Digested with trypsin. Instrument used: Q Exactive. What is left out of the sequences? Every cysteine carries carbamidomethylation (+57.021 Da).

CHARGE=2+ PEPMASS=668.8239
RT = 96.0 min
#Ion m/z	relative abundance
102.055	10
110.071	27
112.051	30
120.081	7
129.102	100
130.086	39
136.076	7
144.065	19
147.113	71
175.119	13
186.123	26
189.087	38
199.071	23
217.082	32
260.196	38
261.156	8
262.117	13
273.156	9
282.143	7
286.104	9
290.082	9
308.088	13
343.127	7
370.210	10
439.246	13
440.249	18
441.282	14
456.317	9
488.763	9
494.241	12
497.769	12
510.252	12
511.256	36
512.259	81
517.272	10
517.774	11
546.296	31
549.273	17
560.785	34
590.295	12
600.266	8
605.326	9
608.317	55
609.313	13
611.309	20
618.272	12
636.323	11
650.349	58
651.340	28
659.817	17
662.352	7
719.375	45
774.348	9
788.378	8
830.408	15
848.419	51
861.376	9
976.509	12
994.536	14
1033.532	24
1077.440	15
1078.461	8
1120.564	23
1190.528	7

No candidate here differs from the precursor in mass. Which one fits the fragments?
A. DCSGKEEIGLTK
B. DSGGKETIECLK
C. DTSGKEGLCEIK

Choice C, DTSGKEGLCEIK. Series b and y, matched ions: 3 for A, 8 for B and 18 for C.

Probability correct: 99%
Peaks accounted for:
129.10 y1-H2O
147.11 y1
848.42 y7
719.38 y6
130.09 y1-NH3
189.09 a2
260.20 y2
560.79 y10²⁺
217.08 b2
186.12 internal GK
1033.53 y9
1120.56 y10
199.07 b2-H2O
611.31 y11²⁺
659.82 precursor-H2O²⁺
549.27 y4
1077.44 b10
830.41 y7-H2O
976.51 y8
618.27 b6
517.77 y9²⁺ isotope
517.27 y9²⁺
102.06 immonium E
488.76 y8²⁺
290.08 internal CE
286.10 b3-H2O
273.16 internal SGK
788.38 b8
600.27 b6-H2O
662.35 y5
1190.53 b11
343.13 b4-H2O